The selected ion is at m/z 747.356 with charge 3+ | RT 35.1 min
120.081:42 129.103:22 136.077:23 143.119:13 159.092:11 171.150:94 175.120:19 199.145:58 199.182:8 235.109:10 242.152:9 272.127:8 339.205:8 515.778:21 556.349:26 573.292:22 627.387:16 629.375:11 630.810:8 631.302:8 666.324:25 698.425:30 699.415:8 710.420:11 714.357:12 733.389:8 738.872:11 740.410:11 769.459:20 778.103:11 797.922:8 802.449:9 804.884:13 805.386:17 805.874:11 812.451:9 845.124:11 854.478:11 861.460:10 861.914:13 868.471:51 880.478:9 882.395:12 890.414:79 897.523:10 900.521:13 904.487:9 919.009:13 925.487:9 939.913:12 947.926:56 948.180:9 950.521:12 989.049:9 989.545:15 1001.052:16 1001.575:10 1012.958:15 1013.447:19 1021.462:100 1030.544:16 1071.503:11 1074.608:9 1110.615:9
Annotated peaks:
immonium F 120.08
immonium Y 136.08
immonium W 159.09
a2 171.15
y1 175.12
b2 199.15
int. YA 235.11
int. AEA 272.13
y8++ 515.78
y9++ 573.29
y10++ 630.81
y11++ 666.32
y6-NH3 714.36
y13++ 804.88
y13++ isotope 805.39
y15++ 890.41
y16++ 947.93
y17-NH3++ 1012.96
y17++ 1021.46
y8 1030.54
Sequence: VVFDGNNYADDWIAEAERR
Confidence in the match: 0.99
Mods: none
Formula: C98H142N28O33
Calculated monoisotopic mass: 2239.0294 Da
Cleavages seen: 9 of 18
Taxon: Acididesulfobacillus acetoxydans
Measured neutral mass: 2239.046 Da
Order not fixed by the main ion series: G5-N6, N7-Y8, W12-R18
Probable second peptide in the scan: VVADHTEKSLLLLSDNVAALQAAAPAVAAK [z=4] - y6 556.35, y7 627.39, y8 698.43, y9 769.46, y10 897.52

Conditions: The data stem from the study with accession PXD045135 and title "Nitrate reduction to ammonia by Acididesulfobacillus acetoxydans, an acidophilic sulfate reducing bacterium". Species: Acididesulfobacillus acetoxydans. Experimental condition: strain: DSM 29876; material: cells; medium: anoxic basal medium with glycerol and yeast extract; time: mid-exponential phase; treatment: sulfate as electron acceptor (20 mM sulfate). The digesting enzyme was trypsin. Fragment spectra were generated by HCD and measured on Orbitrap Exploris 480.